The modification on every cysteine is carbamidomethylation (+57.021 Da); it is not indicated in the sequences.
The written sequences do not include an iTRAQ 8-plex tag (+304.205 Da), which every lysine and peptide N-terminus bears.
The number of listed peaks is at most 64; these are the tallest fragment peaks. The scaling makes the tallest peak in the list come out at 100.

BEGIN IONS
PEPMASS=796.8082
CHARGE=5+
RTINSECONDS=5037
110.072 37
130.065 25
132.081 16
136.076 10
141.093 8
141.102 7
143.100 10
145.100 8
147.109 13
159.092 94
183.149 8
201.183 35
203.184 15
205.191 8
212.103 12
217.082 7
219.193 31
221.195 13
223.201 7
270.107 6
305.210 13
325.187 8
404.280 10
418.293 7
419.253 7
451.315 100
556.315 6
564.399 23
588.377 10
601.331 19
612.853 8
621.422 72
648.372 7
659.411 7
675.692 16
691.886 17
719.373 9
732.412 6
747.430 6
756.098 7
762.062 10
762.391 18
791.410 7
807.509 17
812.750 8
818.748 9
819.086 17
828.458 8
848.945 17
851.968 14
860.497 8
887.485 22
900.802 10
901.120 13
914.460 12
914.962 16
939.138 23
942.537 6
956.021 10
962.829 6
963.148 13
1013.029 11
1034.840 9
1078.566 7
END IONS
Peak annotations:
- 451.315: y1
- 564.399: y2
- 621.422: y3
- 807.509: y4
- 848.945: y13++
- 419.253: b1
- 747.430: b4
- 851.968: b12++
- 887.485: b13++
- 956.021: b14++
- 1013.029: b15++
- 675.692: b15+++
- 1078.566: b16++
- 719.373: b16+++
- 762.062: b17+++
- 900.802: b21+++
- 939.138: b22+++
- 962.829: b23+++
- 1034.840: b25+++
- 217.082: int. TD
- 110.072: imm. H
- 159.092: imm. W
- 762.391: b17+++ isotope
Candidate: NLSQILSDREEIAHNMQSTLDDATDAWGIK
Confidence: 99%
Other contenders: none close
Calculated mass: 3979.0207 Da; Backbone bonds with an ion: 16 of 29; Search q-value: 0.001; Protein's organism: Homo sapiens; Observed mass: 3979.005 Da; Stretches of unproven order: L2-Q4, I5-I12, S18-D21, T24-D25

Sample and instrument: The analysed material came from Homo sapiens. Sample conditions: material: uterosacral ligament connective tissue. The peptides come from proteins digested with trypsin. The experiment used Q Exactive as its mass spectrometer.